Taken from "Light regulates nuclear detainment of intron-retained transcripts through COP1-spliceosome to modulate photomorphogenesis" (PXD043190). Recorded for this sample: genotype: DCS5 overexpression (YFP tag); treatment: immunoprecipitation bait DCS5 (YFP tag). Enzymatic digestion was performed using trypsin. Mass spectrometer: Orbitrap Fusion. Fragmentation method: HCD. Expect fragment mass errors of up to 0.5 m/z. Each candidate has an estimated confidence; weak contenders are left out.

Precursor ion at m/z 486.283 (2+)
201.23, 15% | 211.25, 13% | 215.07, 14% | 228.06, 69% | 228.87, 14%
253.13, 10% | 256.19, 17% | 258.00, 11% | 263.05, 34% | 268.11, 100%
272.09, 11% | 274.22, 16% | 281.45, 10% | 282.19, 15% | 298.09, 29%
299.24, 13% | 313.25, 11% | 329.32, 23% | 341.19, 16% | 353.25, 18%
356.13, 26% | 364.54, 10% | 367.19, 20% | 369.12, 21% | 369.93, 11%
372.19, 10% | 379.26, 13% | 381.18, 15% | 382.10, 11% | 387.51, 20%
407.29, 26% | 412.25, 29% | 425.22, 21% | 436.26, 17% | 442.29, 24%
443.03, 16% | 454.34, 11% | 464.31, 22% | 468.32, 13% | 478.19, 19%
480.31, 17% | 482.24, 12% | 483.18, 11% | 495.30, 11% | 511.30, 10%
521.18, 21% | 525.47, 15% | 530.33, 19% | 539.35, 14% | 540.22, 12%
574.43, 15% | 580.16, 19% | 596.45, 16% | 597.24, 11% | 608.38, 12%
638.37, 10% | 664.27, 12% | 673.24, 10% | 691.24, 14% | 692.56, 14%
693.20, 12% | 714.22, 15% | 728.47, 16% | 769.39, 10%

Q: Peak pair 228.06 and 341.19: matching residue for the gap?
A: The separation is 113.13, consistent with leucine or isoleucine (L/I) at residue mass 113.08.

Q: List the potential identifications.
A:
1. INLTPVALM (confidence 98%)

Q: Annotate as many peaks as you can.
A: {"b2": 228.06, "y2": 263.05, "a3": 313.25, "b3": 341.19, "b4-NH3": 425.22, "b4": 442.29, "y5": 530.33, "b5": 539.35, "b6": 638.37}

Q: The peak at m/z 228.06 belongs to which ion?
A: You are looking at b2 at m/z 228.06, which corresponds to the first 2 residues (IN), charge 1+.

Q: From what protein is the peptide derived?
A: Glutathione reductase, cytosolic (At3g24170, P48641), residues 343 to 351 (not unique: other genes encoding it, 4).